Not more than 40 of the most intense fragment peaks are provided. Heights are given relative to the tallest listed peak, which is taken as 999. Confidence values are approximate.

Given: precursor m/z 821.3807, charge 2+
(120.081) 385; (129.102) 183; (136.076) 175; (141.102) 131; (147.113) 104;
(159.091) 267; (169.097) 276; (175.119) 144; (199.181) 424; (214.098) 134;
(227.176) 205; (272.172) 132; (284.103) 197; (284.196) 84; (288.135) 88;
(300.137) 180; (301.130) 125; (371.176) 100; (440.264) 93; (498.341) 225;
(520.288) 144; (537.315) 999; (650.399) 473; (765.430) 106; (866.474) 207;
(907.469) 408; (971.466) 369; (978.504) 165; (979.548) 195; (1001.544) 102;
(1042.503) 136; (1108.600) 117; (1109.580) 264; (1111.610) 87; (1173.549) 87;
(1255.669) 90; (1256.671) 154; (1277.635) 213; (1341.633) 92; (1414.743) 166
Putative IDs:
- WNPAMAPYIFM[+15.9949]ER | good
Formula: C76H108N18O19S2; Monoisotopic mass: 1640.7480 Da; Precursor mass error: -0.7 ppm; Bonds covered: 5 of 12; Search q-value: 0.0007; Measured neutral mass: 1640.747 Da; Residues the ladder does not order: W1-N2, P3-A4, P7-E12
Assigned peaks:
m/z 120.081: immonium F
m/z 136.076: immonium Y
m/z 159.091: immonium W
m/z 175.119: y_1
m/z 284.103: b_2-NH3
m/z 300.137: internal-PAM
m/z 301.130: b_2
m/z 371.176: internal-PAMA
m/z 907.469: y_7-CH4SO
m/z 971.466: y_7
m/z 978.504: y_8-CH4SO
m/z 1042.503: y_8
m/z 1173.549: y_9
m/z 1277.635: y_11-CH4SO
m/z 1341.633: y_11
Likely also present: LLGTFELTDIPPAPR (2+, m/z 820.45): b_2 227.176, y_2 272.172, b_3 284.196, y_4 440.264, y_5 537.315, y_6 650.399, y_7 765.430, y_8 866.474, y_10 1108.600, y_11 1255.669

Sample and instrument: Enzymatic digestion was performed using trypsin. The fragmentation method was HCD, and the measurements were made on Q Exactive HF.